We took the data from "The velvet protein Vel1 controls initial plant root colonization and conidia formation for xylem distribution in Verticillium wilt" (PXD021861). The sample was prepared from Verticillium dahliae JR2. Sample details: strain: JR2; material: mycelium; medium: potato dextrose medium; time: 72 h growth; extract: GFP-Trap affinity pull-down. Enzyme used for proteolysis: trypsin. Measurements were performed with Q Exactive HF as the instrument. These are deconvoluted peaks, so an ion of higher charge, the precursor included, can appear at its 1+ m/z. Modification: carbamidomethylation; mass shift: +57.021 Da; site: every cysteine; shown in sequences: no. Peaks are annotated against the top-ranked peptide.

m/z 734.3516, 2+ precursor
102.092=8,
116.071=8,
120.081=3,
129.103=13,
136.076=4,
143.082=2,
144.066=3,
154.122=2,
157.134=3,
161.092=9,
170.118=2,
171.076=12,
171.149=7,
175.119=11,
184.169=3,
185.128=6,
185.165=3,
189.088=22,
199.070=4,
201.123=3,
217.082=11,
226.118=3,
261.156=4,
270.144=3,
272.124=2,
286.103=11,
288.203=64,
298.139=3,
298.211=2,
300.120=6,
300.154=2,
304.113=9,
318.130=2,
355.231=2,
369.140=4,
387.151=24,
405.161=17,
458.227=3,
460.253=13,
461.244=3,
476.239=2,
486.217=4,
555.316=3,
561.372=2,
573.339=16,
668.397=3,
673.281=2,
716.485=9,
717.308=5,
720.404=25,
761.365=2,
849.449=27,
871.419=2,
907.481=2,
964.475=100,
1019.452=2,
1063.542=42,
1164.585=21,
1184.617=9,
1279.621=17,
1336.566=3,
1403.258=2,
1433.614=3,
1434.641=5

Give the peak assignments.
175.119 y1 +R; 288.203 y2 +L; 460.253 y4 +GD; 573.339 y5 +L; 720.404 y6 +F; 849.449 y7 +E; 964.475 y8 +D; 1063.542 y9 +V; 1164.585 y10 +T; 1279.621 y11 +D; 189.088 b2 +ST; 304.113 b3 +D; 405.161 b4 +T; 171.076 b2-H2O; 286.103 b3-H2O; 387.151 b4-H2O; 486.217 b5-H2O; 161.092 a2; 199.070 int. TD-H2O; 201.123 int. TV; 217.082 int. TD; 300.120 int. TDT-H2O; 318.130 int. TDT; 120.081 Imm-F

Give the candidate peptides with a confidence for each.
STDTVDEFLGDLR, probability 99%

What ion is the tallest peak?
For m/z 964.475, the assignment is y8: the last 8 residues (DEFLGDLR), charge 1+.

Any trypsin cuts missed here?
No.